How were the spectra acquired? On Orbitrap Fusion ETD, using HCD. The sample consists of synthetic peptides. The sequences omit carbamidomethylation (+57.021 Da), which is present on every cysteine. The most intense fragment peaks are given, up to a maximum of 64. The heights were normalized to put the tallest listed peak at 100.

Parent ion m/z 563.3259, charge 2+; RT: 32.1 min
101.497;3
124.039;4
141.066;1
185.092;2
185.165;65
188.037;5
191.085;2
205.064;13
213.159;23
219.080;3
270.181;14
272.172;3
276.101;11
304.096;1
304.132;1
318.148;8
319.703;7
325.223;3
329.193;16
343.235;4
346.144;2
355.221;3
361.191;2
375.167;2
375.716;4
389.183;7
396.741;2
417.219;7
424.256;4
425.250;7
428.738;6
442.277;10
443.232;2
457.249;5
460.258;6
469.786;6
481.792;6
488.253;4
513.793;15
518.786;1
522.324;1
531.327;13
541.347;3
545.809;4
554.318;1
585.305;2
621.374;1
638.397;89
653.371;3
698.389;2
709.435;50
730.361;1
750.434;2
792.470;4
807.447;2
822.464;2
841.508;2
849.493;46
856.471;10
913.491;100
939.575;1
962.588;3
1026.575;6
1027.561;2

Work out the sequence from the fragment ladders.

A neutral mass of 1124.637 Da follows from the precursor at m/z 563.3259 with charge 2+.

We read the y series from the C-terminus, starting from water plus a proton (19.018):
y2 272.172: +253.154 = a gap consistent with P + R
y3 329.193: +57.021 = G
y4 442.277: +113.084 = L/I
y5 541.347: +99.070 = V
y6 638.397: +97.050 = P
y7 709.435: +71.038 = A
y8 856.471: +147.036 = M(+15.99)
y9 913.491: +57.020 = G
y10 1026.575: +113.084 = L/I
The gap from the last y ion to the whole peptide (MH+) is 99.07, which corresponds to V

b series from the N-terminal end, starting value H+ (1.007):
b2 213.159: +212.152 = a gap consistent with L/I + V
b3 270.181: +57.022 = G
b4 417.219: +147.038 = M(+15.99)
b5 488.253: +71.034 = A
b6 585.305: +97.052 = P

Reading, N- to C-terminus: VLGM(ox)APVLG[253.154] (unresolved stretches are given as masses). L = Leu or Ile.

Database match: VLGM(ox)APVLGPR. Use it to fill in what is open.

253.154 = PR (calculated 253.154)
Its calculated mass is 1124.638 Da, and the precursor gives 1124.637.

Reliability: near certain
Interpreted peaks:
| m/z | ion |
|---|---|
| 272.17 | y2 |
| 329.19 | y3 |
| 442.28 | y4 |
| 541.35 | y5 |
| 638.40 | y6 |
| 319.70 | y6++ |
| 709.44 | y7 |
| 355.22 | y7++ |
| 856.47 | y8 |
| 428.74 | y8++ |
| 913.49 | y9 |
| 457.25 | y9++ |
| 1026.58 | y10 |
| 513.79 | y10++ |
| 213.16 | b2 |
| 270.18 | b3 |
| 417.22 | b4 |
| 488.25 | b5 |
| 585.31 | b6 |
| 425.25 | y4-NH3 |
| 621.37 | y6-NH3 |
| 792.47 | y8-CH4SO |
| 396.74 | y8-CH4SO++ |
| 849.49 | y9-CH4SO |
| 962.59 | y10-CH4SO |
| 481.79 | y10-CH4SO++ |
| 424.26 | b5-CH4SO |
| 185.17 | a2 |
| 460.26 | a5 |
| 531.33 | precursor-CH4SO++ |
| 554.32 | precursor-H2O++ |
| 191.09 | int(M(ox)A-CO) |
| 205.06 | int(GM(ox)) |
| 219.08 | int(M(ox)A) |
| 276.10 | int(GM(ox)A) |
| 318.15 | int(LGM(ox)) |
| 389.18 | int(LGM(ox)A) |
| 1027.56 | y10 isotope |